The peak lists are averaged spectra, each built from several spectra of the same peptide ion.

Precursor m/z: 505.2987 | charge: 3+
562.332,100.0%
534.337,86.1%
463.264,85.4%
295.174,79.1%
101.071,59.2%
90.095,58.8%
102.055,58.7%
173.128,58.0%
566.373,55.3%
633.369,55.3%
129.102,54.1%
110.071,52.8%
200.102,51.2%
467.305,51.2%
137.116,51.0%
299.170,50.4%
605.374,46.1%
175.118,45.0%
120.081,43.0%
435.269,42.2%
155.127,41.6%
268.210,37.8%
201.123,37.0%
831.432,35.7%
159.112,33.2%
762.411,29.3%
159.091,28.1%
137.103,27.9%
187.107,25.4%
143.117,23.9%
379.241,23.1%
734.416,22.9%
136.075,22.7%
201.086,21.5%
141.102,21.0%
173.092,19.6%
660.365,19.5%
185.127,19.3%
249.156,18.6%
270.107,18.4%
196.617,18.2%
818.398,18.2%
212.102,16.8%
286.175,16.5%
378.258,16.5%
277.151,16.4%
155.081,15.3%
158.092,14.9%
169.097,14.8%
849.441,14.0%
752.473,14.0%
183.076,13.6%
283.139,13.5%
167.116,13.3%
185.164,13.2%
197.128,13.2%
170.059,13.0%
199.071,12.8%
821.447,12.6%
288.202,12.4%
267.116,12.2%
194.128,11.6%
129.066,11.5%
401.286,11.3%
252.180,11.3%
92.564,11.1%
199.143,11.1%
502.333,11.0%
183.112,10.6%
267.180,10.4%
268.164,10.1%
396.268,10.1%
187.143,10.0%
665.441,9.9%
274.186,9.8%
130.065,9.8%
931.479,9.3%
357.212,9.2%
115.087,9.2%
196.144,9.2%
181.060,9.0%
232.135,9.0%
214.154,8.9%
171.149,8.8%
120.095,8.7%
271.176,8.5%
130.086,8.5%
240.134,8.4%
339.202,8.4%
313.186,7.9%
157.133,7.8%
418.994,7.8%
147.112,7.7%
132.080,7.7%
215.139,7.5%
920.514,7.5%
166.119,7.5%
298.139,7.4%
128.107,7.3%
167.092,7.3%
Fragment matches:
- 562.332: b5
- 534.337: a5
- 463.264: b4
- 295.174: b2
- 101.071: imm Q
- 102.055: imm E
- 566.373: y5
- 633.369: b6
- 467.305: y4
- 137.116: y1-H2O
- 299.170: VAQ internal
- 605.374: a6
- 435.269: a4
- 155.127: y1
- 268.210: y2
- 831.432: b8-H2O
- 762.411: b7
- 379.241: y3-NH3
- 734.416: a7
- 196.617: b3^2+
- 286.175: SVV internal
- 378.258: y3-H2O
- 849.441: b8
- 752.473: y7
- 821.447: a8
- 267.180: a2
- 268.164: PAV internal
- 396.268: y3
- 665.441: y6
- 931.479: b9-NH3
- 357.212: SVVA internal
- 232.135: b4^2+
- 339.202: PAVA internal
- 313.186: AQI internal
Top candidate: R[Label:13C(6)15N(4)]QPAVAESVVAQIK[Label:13C(6)15N(2)] [99%]
Elemental formula: C53[13C]12H114N14[15N]6O20
Monoisotopic mass: 1512.8743 Da
Intensity explained: 50%
Bonds covered: 12 of 13
Source protein: Phospho-2-dehydro-3-deoxyheptonate aldolase, Tyr-sensitive (aroF, P00888)
Species: Escherichia coli
Residues whose order the peaks leave open: R1-Q2

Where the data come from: Species: Escherichia coli. The spectra were recorded with HCD fragmentation.